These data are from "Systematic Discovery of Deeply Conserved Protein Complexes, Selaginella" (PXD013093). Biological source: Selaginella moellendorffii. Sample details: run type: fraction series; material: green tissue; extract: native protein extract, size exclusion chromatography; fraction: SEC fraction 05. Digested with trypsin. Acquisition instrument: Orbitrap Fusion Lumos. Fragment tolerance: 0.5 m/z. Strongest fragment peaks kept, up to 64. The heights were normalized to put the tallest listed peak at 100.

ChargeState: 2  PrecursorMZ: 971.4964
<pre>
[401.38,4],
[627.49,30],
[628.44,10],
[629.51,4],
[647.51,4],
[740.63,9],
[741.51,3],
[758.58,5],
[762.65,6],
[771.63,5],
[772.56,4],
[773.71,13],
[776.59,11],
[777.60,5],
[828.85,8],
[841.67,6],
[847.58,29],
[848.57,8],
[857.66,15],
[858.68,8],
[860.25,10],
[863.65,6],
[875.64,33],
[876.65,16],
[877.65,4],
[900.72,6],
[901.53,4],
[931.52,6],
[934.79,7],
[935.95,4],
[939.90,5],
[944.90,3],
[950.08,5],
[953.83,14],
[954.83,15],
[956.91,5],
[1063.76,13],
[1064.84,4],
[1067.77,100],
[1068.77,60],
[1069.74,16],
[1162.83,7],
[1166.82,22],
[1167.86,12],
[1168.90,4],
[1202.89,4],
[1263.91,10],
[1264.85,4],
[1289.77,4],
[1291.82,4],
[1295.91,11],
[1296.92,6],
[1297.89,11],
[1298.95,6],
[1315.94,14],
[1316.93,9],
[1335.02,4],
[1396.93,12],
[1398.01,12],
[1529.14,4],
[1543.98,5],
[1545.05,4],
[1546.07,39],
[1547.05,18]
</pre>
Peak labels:
401.38  y3
627.49  y5
628.44  y5 iso1
647.51  b6
740.63  y6
741.51  y6 iso1
758.58  b7-H2O
776.59  b7
777.60  b7 iso1
841.67  y7
857.66  b8-H2O or y15^2
875.64  b8
876.65  b8 iso1
954.83  b9-H2O
1067.77  y9
1068.77  y9 iso1
1166.82  y10
1167.86  y10 iso1
1202.89  b11
1295.91  y11
1296.92  y11 iso1
1297.89  b12-H2O
1298.95  b12-H2O iso1
1315.94  b12
1316.93  b12 iso1
1396.93  y12
1398.01  y12 iso1
1543.98  y13
1545.05  y13 iso1
What it could be:
* IDVAFTEVPETLPEPER (prob. 0.99)
Mods: none
Matched intensity: 61%
Backbone bonds with an ion: 9 of 16
Precursor neutral mass: 1940.978 Da
Order taken from the database: I1-A4, P9-E10, P13-E14, P15-R17